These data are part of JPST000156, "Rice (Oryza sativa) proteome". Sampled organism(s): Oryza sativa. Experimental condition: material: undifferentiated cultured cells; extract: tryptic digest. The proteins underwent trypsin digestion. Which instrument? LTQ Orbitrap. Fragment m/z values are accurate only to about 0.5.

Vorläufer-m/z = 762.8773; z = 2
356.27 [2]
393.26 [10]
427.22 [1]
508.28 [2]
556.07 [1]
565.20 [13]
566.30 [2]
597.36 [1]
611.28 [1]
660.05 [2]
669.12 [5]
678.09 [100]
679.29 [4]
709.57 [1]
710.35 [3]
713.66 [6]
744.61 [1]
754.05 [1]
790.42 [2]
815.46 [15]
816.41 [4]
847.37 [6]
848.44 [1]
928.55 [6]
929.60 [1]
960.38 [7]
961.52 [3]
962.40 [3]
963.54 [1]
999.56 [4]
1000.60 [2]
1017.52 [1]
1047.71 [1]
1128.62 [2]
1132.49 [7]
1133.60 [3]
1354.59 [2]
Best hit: VAPEEALHIGDSMR
Est. probability: 99%
Mods: none
Monoisotopic mass: 1523.7402 Da
Mass error: -0.1 ppm
Matched intensity: 83%
Cleavages seen: 8 of 13
From protein: Os06g0665100 protein (Os06g0665100, Q655Y3)
Taxon: Oryza sativa
Neutral mass: 1523.740 Da
Peak assignments: 678.09 -> y12^2 or y6, 815.46 -> y7, 565.20 -> y5, 393.26 -> y3, 1132.49 -> b11, 960.38 -> b9, 928.55 -> y8, 847.37 -> b8, 713.66 -> y13^2, 816.41 -> y7 13C, 961.52 -> b9 13C, 710.35 -> b7, 1133.60 -> b11 13C, 1128.62 -> y10, 566.30 -> y5 13C, 848.44 -> b8 13C, 1017.52 -> b10, 929.60 -> y8 13C